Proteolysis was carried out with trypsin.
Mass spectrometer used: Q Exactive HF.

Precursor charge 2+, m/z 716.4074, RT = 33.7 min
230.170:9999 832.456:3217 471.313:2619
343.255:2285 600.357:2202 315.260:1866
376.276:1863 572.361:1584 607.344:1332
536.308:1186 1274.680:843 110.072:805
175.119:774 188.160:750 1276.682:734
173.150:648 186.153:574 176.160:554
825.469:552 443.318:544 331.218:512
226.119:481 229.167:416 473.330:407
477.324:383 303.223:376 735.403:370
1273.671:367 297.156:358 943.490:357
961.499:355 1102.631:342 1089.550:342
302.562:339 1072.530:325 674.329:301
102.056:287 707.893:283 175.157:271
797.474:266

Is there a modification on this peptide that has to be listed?
Yes. Reportable: a TMT 6/10/11-plex tag on the N-terminus, carbamidomethylation on C7 and a TMT 6/10/11-plex tag on K8.

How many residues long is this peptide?
Its length is 8 residues.

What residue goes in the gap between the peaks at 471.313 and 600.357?
Delta = 129.044; match: glutamate (E) (residue mass 129.043).

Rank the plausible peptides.
[+229.1629]-LQEPQAC[+57.0215]K[+229.1629]
Match probability: 99%

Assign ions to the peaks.
102.056 = imm. E; 226.119 = PQ internal; 230.170 = whole tag; 297.156 = PQA internal; 315.260 = a1; 343.255 = b1; 376.276 = y1; 443.318 = a2; 471.313 = b2; 536.308 = y2; 572.361 = a3; 600.357 = b3; 607.344 = y3; 707.893 = prec-NH3 2+; 735.403 = y4; 797.474 = a5; 825.469 = b5; 832.456 = y5; 943.490 = y6-H2O; 961.499 = y6; 1072.530 = y7-NH3; 1089.550 = y7

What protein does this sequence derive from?
Chymase (Cma1, P21844), residues 169 to 176.

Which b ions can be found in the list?
b1, b2, b3 and b5.

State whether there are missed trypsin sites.
None were missed.